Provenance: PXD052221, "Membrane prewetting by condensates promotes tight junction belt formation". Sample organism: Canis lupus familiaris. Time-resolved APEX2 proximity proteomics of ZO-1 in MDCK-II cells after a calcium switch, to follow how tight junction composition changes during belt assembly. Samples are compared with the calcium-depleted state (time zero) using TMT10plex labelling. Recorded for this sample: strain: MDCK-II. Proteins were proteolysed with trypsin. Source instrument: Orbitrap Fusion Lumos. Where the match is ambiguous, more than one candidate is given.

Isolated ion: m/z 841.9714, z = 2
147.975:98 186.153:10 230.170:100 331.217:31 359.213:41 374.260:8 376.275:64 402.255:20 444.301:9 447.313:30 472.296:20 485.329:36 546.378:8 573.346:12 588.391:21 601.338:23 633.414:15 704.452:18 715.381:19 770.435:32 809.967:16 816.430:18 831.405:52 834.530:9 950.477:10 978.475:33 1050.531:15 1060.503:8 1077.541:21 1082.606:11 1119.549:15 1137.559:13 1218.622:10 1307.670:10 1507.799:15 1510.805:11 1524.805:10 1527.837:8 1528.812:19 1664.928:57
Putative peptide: (tmt)-EIENTYASVAK(tmt)
Match confidence: 99%
Modifications: a TMT 6/10/11-plex tag on the N-terminus and a TMT 6/10/11-plex tag on K11
Chemical formula: C69[13C]8H125N15[15N]2O24
Precursor mass error: -0.6 ppm
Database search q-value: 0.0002
Neutral mass: 1681.928 Da
Fragment assignments:
m/z 230.170: whole tag
m/z 331.217: a1+
m/z 359.213: b1+
m/z 376.275: y1+
m/z 444.301: a2+
m/z 447.313: y2+
m/z 472.296: b2+
m/z 546.378: y3+
m/z 573.346: a3+
m/z 601.338: b3+
m/z 633.414: y4+
m/z 704.452: y5+
m/z 715.381: b4+
m/z 816.430: b5+
m/z 1050.531: b7+
m/z 1082.606: y8+
m/z 1119.549: b8-H2O+
m/z 1137.559: b8+
m/z 1218.622: b9-H2O+
m/z 1307.670: b10+